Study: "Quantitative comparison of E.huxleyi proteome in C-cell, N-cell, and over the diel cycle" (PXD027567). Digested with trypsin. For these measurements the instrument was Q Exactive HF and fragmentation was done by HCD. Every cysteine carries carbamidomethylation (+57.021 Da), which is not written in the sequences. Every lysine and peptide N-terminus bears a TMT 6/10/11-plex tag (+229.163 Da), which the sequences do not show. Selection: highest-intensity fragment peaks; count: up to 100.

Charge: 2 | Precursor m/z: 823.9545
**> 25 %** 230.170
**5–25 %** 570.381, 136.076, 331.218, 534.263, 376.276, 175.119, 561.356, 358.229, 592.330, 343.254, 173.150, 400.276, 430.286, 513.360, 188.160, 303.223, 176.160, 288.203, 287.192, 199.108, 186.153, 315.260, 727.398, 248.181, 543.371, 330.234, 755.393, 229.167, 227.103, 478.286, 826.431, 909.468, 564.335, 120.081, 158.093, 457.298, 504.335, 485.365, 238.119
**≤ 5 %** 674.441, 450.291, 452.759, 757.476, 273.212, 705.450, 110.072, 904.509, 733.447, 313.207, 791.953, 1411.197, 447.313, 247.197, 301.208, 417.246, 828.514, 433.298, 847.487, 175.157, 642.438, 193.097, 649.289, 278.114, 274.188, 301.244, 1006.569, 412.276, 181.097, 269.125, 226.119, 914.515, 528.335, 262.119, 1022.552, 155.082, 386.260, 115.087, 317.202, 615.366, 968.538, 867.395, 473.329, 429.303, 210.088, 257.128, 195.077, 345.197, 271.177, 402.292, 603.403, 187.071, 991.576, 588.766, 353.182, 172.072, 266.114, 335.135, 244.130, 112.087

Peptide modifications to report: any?
Yes: oxidation on M6.

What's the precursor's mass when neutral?
Take the m/z, subtract 1.00728, multiply what remains by 2, and you get 1645.894 Da.

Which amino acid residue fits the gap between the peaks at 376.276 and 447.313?
The gap is 71.037, which matches alanine (A), residue mass 71.037.

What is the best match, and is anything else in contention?
- TFNYAM(ox)IGGAK (prob. 99%)

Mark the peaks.
120.08 (Imm-F); 136.08 (Imm-Y); 230.17 (cleaved tag); 303.22 (a1); 331.22 (b1); 376.28 (y1); 429.30 (y2-H2O); 430.29 (y2-NH3); 447.31 (y2); 450.29 (a2); 478.29 (b2); 504.34 (y3); 561.36 (y4); 564.34 (a3); 592.33 (b3); 674.44 (y5); 727.40 (a4); 755.39 (b4); 757.48 (y6-CH4SO); 791.95 (p-CH4SO++); 826.43 (b5); 828.51 (y7-CH4SO); 909.47 (b6-CH4SO); 991.58 (y8-CH4SO); 1022.55 (b7-CH4SO)